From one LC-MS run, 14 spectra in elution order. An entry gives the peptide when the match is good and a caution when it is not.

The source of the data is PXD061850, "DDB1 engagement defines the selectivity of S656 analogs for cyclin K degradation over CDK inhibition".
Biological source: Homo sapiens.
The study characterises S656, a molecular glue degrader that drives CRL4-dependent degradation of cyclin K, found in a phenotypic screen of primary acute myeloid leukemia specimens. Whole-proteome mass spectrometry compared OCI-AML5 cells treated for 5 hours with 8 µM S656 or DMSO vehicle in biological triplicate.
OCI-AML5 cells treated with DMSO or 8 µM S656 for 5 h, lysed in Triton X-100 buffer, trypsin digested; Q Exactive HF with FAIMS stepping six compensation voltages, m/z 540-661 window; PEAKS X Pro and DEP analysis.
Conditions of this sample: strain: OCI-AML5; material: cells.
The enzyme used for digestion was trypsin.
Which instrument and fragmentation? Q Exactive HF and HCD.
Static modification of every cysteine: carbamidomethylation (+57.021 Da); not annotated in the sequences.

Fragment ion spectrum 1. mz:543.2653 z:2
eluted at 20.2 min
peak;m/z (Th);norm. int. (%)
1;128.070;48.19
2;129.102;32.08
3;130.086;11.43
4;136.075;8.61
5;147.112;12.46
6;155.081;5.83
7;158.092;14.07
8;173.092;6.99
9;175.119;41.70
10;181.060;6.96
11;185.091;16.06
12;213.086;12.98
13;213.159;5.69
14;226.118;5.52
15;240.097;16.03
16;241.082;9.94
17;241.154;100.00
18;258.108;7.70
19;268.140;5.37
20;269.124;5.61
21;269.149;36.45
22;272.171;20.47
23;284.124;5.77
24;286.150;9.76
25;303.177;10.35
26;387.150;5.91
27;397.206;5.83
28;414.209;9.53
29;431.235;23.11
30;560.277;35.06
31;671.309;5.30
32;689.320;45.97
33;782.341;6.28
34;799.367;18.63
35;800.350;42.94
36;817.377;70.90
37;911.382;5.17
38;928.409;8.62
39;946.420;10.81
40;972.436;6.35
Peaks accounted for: {"175.12": "y(1) +R", "303.18": "y(2) +Q", "431.24": "y(3) +Q", "560.28": "y(4) +E", "689.32": "y(5) +E", "817.38": "y(6) +Q", "946.42": "y(7) +E", "269.15": "b(2) +[Delta:H(2)C(2)]-LE", "397.21": "b(3) +Q", "158.09": "y(1)-NH3", "286.15": "y(2)-NH3", "414.21": "y(3)-NH3", "671.31": "y(5)-H2O", "799.37": "y(6)-H2O", "800.35": "y(6)-NH3", "928.41": "y(7)-H2O", "241.15": "a(2)", "240.10": "int(EQ-H2O)", "258.11": "int(EQ)", "387.15": "int(EQE)"}
Proposed sequence: [Delta:H(2)C(2)]-LEQEEQQR (confidence 0.85)
Mods: an acetaldehyde adduct on the N-terminus
Precursor mass error: +1.1 ppm
Species: Homo sapiens

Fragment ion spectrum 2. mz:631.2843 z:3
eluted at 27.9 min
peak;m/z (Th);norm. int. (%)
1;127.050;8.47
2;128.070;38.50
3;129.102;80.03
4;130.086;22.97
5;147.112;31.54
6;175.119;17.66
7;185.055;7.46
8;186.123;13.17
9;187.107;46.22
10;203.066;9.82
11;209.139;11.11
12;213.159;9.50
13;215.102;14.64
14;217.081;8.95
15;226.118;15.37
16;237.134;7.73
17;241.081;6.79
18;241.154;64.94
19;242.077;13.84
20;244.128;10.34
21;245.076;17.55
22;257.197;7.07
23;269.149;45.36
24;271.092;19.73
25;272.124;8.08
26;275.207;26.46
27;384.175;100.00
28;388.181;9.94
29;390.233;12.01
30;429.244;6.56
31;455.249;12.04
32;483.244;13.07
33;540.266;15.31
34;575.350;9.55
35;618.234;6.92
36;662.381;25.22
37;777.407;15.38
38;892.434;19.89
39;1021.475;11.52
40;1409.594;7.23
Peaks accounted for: {"147.11": "y(1) +K", "275.21": "y(2) +K", "390.23": "y(3) +D", "575.35": "y(5) +GK", "662.38": "y(6) +S", "777.41": "y(7) +D", "892.43": "y(8) +D", "1021.48": "y(9) +E", "1409.59": "y(13)", "269.15": "b(2) +[Delta:H(2)C(2)]-IE", "384.18": "b(3) +D", "483.24": "b(4) +V", "540.27": "b(5) +G", "129.10": "y(1)-H2O", "130.09": "y(1)-NH3", "257.20": "y(2)-H2O", "187.11": "y(3)-NH3++", "241.15": "a(2)", "455.25": "a(4)", "185.06": "int(SD-H2O)", "186.12": "int(GK)", "203.07": "int(SD)", "215.10": "int(DV)", "217.08": "int(ED-CO)", "244.13": "int(KD)", "245.08": "int(ED)", "272.12": "int(DVG)", "388.18": "int(DSGK)", "429.24": "int(GKDK)"}
Proposed sequence: [Delta:H(2)C(2)]-IEDVGSDEEDDSGKDKK (confidence 0.90)
Mods: an acetaldehyde adduct on the N-terminus
Precursor mass error: -1.1 ppm

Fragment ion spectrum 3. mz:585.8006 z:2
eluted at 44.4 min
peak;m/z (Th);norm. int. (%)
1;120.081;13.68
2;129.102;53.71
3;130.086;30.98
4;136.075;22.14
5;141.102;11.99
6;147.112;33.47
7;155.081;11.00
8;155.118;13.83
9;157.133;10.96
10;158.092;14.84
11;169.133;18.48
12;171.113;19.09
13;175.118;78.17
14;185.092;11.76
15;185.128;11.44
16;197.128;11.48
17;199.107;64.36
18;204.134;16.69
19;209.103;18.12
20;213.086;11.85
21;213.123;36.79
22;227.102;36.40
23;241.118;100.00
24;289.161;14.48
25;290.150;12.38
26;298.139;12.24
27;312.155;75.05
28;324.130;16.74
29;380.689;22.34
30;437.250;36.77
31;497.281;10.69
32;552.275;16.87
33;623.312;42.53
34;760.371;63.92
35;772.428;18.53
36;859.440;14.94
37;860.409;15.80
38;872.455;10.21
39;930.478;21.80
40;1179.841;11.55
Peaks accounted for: {"175.12": "y(1) +R", "437.25": "y(3) +VY", "552.28": "y(4) +D", "623.31": "y(5) +A", "760.37": "y(6) +H", "380.69": "y(6)++", "859.44": "y(7) +V", "930.48": "y(8) +A", "241.12": "b(2) +[Delta:H(2)C(2)]-VD", "312.16": "b(3) +A", "158.09": "y(1)-NH3", "213.12": "a(2)", "171.11": "int(AV)", "209.10": "int(HA)", "324.13": "int(HAD)", "136.08": "Y immonium"}
Proposed sequence: [Delta:H(2)C(2)]-VDAVHADVYR (confidence 0.90)
Mods: an acetaldehyde adduct on the N-terminus
Precursor mass error: +3.2 ppm
Species: Homo sapiens

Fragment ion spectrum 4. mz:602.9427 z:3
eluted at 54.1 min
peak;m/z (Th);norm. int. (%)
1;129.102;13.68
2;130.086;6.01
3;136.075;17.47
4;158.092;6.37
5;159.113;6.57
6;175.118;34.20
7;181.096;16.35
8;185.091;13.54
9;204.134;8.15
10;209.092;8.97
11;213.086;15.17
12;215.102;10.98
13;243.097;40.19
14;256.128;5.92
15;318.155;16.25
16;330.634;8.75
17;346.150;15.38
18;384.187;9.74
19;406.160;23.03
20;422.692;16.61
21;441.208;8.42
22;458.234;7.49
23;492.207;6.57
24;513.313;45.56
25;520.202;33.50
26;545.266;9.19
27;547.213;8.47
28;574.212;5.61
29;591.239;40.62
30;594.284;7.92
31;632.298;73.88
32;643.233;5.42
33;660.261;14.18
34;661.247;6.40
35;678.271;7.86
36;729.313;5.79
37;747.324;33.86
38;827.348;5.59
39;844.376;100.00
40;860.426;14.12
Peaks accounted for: {"175.12": "y(1) +R", "458.23": "y(4) +GPE", "545.27": "y(5) +S", "632.30": "y(6) +S", "747.32": "y(7) +D", "844.38": "y(8) +P", "422.69": "y(8)++", "243.10": "b(2) +[Delta:H(2)C(2)]-TD", "406.16": "b(3) +Y", "520.20": "b(4) +N", "591.24": "b(5) +A", "678.27": "b(6) +S", "158.09": "y(1)-NH3", "384.19": "y(3)-NH3", "441.21": "y(4)-NH3", "729.31": "y(7)-H2O", "827.35": "y(8)-NH3", "574.21": "b(5)-NH3", "660.26": "b(6)-H2O", "661.25": "b(6)-NH3", "215.10": "a(2)", "492.21": "a(4)", "185.09": "int(PD-CO)", "213.09": "int(PD)", "136.08": "Y immonium"}
Proposed sequence: [Delta:H(2)C(2)]-TDYNASVSVPDSSGPER (confidence 0.90)
Mods: an acetaldehyde adduct on the N-terminus
Precursor mass error: -0.3 ppm
Species: Homo sapiens

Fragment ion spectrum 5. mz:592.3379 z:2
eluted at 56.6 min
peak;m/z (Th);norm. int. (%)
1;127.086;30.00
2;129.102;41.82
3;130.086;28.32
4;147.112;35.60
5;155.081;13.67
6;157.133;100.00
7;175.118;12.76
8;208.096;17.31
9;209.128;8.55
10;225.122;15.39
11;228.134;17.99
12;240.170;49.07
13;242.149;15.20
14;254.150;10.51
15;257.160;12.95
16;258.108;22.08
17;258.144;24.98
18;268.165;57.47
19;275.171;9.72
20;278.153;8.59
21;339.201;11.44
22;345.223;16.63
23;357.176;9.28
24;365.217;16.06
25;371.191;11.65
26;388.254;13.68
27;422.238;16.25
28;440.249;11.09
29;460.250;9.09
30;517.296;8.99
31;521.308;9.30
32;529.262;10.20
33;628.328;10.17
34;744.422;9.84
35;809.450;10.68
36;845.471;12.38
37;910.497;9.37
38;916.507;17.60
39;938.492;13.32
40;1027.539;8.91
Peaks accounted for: {"147.11": "y(1) +K", "275.17": "y(2) +Q", "388.25": "y(3) +L", "517.30": "y(4) +E", "744.42": "y(6) +VQ", "845.47": "y(7) +T", "916.51": "y(8) +A", "268.17": "b(2) +[Delta:H(2)C(2)]-LQ", "339.20": "b(3) +A", "440.25": "b(4) +T", "129.10": "y(1)-H2O", "130.09": "y(1)-NH3", "257.16": "y(2)-H2O", "258.14": "y(2)-NH3", "628.33": "y(5)-NH3", "1027.54": "y(9)-NH3", "422.24": "b(4)-H2O", "521.31": "b(5)-H2O", "240.17": "a(2)", "228.13": "int(VQ)", "242.15": "int(LQ)", "258.11": "int(QE)", "357.18": "int(VQE)", "371.19": "int(QEL)"}
Proposed sequence: [Delta:H(2)C(2)]-LQATVQELQK (confidence 0.90)
Mods: an acetaldehyde adduct on the N-terminus
Precursor mass error: +0.3 ppm
Species: Homo sapiens

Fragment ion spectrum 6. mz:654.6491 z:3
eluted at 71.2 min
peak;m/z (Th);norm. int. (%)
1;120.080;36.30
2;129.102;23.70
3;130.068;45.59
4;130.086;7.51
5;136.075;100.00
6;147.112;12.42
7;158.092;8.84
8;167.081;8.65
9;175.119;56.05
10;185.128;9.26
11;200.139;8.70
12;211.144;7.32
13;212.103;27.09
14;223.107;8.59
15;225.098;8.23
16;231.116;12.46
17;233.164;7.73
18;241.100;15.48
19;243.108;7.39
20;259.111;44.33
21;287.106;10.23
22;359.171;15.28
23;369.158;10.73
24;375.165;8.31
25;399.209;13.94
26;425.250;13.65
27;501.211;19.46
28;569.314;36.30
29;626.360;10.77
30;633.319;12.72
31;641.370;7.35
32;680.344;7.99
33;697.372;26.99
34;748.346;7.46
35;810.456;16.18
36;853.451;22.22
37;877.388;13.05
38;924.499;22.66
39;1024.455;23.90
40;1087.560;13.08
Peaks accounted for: {"175.12": "y(1) +R", "399.21": "y(3) +SH", "569.31": "y(5) +GI", "697.37": "y(6) +Q", "810.46": "y(7) +L", "924.50": "y(8) +N", "1087.56": "y(9) +Y", "259.11": "b(2) +[Delta:H(2)C(2)]-MT", "501.21": "b(4) +QN", "158.09": "y(1)-NH3", "680.34": "y(6)-NH3", "241.10": "b(2)-H2O", "369.16": "b(3)-H2O", "130.07": "a(1)", "231.12": "a(2)", "359.17": "a(3)", "212.10": "int(NP)", "225.10": "int(SH)", "243.11": "int(QN)", "375.17": "int(PNY)", "136.08": "Y immonium"}
Proposed sequence: [Delta:H(2)C(2)]-MTQNPNYYNLQGISHR (confidence 0.85)
Mods: an acetaldehyde adduct on the N-terminus
Precursor mass error: +2.1 ppm
Species: Homo sapiens

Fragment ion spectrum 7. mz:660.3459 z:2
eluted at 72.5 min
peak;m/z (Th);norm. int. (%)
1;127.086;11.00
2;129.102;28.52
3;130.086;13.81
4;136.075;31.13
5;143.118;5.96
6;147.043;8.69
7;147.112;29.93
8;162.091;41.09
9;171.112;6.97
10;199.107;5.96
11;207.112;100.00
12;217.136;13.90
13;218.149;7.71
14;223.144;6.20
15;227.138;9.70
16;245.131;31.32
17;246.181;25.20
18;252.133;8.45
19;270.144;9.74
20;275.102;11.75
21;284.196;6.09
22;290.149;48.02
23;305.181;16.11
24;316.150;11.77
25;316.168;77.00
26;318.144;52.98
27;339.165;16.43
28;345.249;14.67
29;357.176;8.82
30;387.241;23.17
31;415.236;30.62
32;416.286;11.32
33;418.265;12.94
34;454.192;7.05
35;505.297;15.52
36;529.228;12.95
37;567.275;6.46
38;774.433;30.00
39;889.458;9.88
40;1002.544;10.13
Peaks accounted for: {"147.11": "y(1) +K", "218.15": "y(2) +A", "305.18": "y(3) +S", "418.27": "y(4) +I", "505.30": "y(5) +S", "774.43": "y(8) +PTA", "889.46": "y(9) +D", "1002.54": "y(10) +L", "318.14": "b(2) +[Delta:H(2)C(2)]-YQ", "129.10": "y(1)-H2O", "130.09": "y(1)-NH3", "529.23": "b(4)-NH3", "162.09": "a(1)", "290.15": "a(2)", "171.11": "int(PT-CO)", "199.11": "int(PT)", "252.13": "int(PTA-H2O)", "270.14": "int(PTA)", "357.18": "int(QLD)", "136.08": "Y immonium"}
Proposed sequence: [Delta:H(2)C(2)]-YQLDPTASISAK (confidence 0.85)
Mods: an acetaldehyde adduct on the N-terminus
Precursor mass error: +0.3 ppm
Species: Homo sapiens

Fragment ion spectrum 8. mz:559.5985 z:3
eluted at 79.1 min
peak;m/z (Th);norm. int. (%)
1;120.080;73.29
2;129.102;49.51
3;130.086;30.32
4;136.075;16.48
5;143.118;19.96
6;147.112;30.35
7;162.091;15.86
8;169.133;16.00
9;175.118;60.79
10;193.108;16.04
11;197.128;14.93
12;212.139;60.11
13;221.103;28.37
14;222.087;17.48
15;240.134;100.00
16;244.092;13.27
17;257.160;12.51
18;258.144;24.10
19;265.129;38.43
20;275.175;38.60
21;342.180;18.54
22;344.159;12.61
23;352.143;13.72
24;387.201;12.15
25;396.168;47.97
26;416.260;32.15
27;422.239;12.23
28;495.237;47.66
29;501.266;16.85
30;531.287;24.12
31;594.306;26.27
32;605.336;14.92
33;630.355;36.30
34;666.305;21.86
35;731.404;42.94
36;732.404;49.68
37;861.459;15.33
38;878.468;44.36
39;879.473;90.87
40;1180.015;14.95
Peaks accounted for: {"147.11": "y(1) +K", "422.24": "y(3) +FQ", "666.31": "y(5) +ED", "265.13": "b(2) +[Delta:H(2)C(2)]-TH", "396.17": "b(3) +M", "495.24": "b(4) +V", "594.31": "b(5) +V", "129.10": "y(1)-H2O", "130.09": "y(1)-NH3", "257.16": "y(2)-H2O", "258.14": "y(2)-NH3", "120.08": "F immonium"}
Proposed sequence: [Delta:H(2)C(2)]-THMVVANTMEDFQK (confidence 0.90)
Mods: an acetaldehyde adduct on the N-terminus
Precursor mass error: +2.3 ppm
Species: Homo sapiens

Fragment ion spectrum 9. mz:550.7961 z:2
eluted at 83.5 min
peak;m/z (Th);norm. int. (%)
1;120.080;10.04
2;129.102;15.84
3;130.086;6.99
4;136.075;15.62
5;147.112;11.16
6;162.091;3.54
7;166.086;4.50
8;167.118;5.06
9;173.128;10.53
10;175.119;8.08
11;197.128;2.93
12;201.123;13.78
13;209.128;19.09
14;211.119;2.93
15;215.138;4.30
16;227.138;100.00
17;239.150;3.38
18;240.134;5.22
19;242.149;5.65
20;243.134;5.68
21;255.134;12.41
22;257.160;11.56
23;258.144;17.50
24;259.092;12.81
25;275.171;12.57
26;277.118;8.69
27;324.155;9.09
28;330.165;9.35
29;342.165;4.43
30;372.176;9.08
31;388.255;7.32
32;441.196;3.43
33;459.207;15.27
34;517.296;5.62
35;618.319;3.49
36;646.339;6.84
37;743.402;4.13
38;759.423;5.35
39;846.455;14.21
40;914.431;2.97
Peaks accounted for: {"147.11": "y(1) +K", "275.17": "y(2) +Q", "388.26": "y(3) +I", "517.30": "y(4) +E", "646.34": "y(5) +E", "759.42": "y(6) +L", "846.46": "y(7) +S", "255.13": "b(2) +[Delta:H(2)C(2)]-DL", "342.17": "b(3) +S", "129.10": "y(1)-H2O", "130.09": "y(1)-NH3", "257.16": "y(2)-H2O", "258.14": "y(2)-NH3", "324.16": "b(3)-H2O", "227.14": "a(2)", "173.13": "int(LS-CO)", "201.12": "int(LS)", "215.14": "int(LE-CO)", "242.15": "int(IQ)", "243.13": "int(LE)", "259.09": "int(EE)", "330.17": "int(SLE)", "372.18": "int(LEE)", "459.21": "int(SLEE)"}
Proposed sequence: [Delta:H(2)C(2)]-DLSLEEIQK (confidence 0.80)

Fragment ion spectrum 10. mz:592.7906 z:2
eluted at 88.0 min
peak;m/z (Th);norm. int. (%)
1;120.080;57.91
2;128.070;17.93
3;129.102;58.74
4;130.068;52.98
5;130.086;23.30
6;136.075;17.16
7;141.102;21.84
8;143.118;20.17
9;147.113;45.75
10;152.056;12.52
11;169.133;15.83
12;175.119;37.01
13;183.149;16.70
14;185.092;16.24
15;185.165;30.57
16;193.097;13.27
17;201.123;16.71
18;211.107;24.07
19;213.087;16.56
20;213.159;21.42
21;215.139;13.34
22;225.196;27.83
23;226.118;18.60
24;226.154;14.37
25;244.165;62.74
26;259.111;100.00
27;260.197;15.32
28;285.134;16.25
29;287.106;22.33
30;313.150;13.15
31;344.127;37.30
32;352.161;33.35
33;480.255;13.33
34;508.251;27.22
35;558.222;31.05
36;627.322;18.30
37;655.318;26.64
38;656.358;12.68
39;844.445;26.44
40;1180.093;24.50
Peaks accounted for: {"147.11": "y(1) +K", "244.17": "y(2) +P", "287.11": "b(2) +[Delta:H(2)C(2)]-EM", "344.13": "b(3) +G", "558.22": "b(5) +VD", "129.10": "y(1)-H2O", "130.09": "y(1)-NH3", "226.15": "y(2)-H2O", "128.07": "a(1)", "259.11": "a(2)", "352.16": "int(DVH)", "120.08": "F immonium"}
Proposed sequence: [Delta:H(2)C(2)]-EMGVDVHFPK (confidence 0.90)
Mods: an acetaldehyde adduct on the N-terminus
Precursor mass error: -2.5 ppm
Species: Homo sapiens

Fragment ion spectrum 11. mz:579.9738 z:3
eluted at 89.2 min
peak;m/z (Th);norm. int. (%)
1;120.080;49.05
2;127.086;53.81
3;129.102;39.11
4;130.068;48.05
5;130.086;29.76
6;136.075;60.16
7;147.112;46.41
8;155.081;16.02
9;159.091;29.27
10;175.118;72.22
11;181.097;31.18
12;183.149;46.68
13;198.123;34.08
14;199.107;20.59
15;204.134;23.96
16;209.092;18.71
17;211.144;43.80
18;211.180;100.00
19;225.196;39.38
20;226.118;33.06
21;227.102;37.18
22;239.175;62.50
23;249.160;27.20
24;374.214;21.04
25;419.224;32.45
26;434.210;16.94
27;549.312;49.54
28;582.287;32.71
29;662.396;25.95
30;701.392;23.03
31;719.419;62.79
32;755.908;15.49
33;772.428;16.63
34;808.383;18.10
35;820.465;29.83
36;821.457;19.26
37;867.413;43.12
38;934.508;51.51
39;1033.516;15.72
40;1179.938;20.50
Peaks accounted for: {"175.12": "y(1) +R", "374.21": "y(4) +AGA", "701.39": "y(7) +EVV", "772.43": "y(8) +A", "867.41": "b(8)", "434.21": "b(8)++", "130.07": "a(1)"}
Proposed sequence: [Delta:H(2)C(2)]-MAGVRPDNVAEVVAGAR (confidence 0.35)

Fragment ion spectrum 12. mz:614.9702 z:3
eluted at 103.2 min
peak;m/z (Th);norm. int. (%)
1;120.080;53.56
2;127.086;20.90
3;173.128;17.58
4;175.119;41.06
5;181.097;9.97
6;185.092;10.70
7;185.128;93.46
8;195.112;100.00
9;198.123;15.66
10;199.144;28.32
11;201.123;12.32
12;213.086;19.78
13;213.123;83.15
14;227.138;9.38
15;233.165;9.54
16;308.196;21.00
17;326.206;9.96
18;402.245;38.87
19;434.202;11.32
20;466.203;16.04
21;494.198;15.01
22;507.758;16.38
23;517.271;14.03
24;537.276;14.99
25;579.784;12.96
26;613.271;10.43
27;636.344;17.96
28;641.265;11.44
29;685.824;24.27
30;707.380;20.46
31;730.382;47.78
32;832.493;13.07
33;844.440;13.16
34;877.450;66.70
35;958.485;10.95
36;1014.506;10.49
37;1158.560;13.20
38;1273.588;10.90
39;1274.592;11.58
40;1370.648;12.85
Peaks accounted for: {"175.12": "y(1) +R", "537.28": "y(5)", "636.34": "y(6) +V", "707.38": "y(7) +A", "844.44": "y(8) +H", "958.49": "y(9) +N", "127.09": "a(1)", "198.12": "a(2)", "120.08": "F immonium"}
Proposed sequence: [Delta:H(2)C(2)]-QASLADCLNHAVGFASR (confidence 0.30)

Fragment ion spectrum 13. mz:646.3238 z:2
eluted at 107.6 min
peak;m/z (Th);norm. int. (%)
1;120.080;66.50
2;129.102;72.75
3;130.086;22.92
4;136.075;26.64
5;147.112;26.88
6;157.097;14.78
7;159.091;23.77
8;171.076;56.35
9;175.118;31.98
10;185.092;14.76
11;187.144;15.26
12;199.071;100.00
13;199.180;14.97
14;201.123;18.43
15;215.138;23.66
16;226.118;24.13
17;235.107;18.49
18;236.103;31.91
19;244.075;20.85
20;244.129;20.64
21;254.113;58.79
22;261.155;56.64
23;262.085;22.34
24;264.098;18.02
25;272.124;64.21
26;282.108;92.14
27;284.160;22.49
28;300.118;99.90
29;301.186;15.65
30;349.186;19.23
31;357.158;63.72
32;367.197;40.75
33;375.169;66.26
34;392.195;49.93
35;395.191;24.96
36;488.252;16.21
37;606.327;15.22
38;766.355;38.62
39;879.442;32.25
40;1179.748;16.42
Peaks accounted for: {"147.11": "y(1) +K", "261.16": "y(2) +N", "392.20": "y(3) +M", "606.33": "y(5) +TL", "766.36": "y(6) +C", "879.44": "y(7) +L", "199.07": "b(2) +[Delta:H(2)C(2)]-DG", "300.12": "b(3) +T", "129.10": "y(1)-H2O", "130.09": "y(1)-NH3", "244.13": "y(2)-NH3", "375.17": "y(3)-NH3", "488.25": "y(4)-NH3", "282.11": "b(3)-H2O", "395.19": "b(4)-H2O", "171.08": "a(2)", "272.12": "a(3)", "187.14": "int(TI-CO)", "215.14": "int(TI)", "244.08": "int(CT-H2O)", "262.09": "int(CT)"}
Proposed sequence: [Delta:H(2)C(2)]-DGTILCTLMNK (confidence 0.85)
Mods: an acetaldehyde adduct on the N-terminus
Precursor mass error: +1.4 ppm
Species: Homo sapiens

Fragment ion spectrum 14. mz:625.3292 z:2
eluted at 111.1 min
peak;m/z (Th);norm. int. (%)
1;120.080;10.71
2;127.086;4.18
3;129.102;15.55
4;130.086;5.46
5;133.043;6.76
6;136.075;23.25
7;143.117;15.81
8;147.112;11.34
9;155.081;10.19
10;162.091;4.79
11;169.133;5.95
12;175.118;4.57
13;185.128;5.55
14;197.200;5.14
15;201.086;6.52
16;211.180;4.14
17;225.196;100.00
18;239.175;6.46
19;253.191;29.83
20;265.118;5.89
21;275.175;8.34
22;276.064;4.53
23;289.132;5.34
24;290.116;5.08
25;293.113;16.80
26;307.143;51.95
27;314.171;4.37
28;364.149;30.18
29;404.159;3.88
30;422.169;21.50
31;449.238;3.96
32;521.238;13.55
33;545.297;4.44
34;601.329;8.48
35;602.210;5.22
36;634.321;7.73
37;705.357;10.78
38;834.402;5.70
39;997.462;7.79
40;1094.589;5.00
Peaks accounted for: {"147.11": "y(1) +K", "307.14": "y(2) +C", "422.17": "y(3) +D", "521.24": "y(4) +V", "634.32": "y(5) +L", "705.36": "y(6) +A", "834.40": "y(7) +E", "997.46": "y(8) +Y", "253.19": "b(2) +[Delta:H(2)C(2)]-LL", "545.30": "b(4) +YE", "129.10": "y(1)-H2O", "130.09": "y(1)-NH3", "289.13": "y(2)-H2O", "290.12": "y(2)-NH3", "404.16": "y(3)-H2O", "225.20": "a(2)", "185.13": "int(AL)", "201.09": "int(EA)", "265.12": "int(YE-CO)", "276.06": "int(DC)", "293.11": "int(YE)", "314.17": "int(EAL)", "364.15": "int(YEA)", "133.04": "C(cam) immonium", "136.08": "Y immonium"}
Proposed sequence: [Delta:H(2)C(2)]-LLYEALVDCK (confidence 0.85)
Mods: an acetaldehyde adduct on the N-terminus
Precursor mass error: +1.1 ppm
Species: Homo sapiens